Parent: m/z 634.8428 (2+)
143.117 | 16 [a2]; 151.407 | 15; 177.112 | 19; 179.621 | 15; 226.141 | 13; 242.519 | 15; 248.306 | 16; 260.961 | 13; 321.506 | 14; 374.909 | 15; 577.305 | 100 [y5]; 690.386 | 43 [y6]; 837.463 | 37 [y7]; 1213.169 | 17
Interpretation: GINFFLPAFSR
Confidence: probable, 90%
Also possible: none
Modifications: none | Chemical formula: C62H89N15O14 | Error: -0.2 ppm | Bonds covered: 3 of 10 | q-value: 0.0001

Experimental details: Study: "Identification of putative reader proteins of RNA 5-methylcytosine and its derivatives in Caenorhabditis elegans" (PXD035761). Sample: Caenorhabditis elegans. Protein cleavage by trypsin. The instrument used was Q Exactive. Note that fragments of known charge are reported as if singly charged.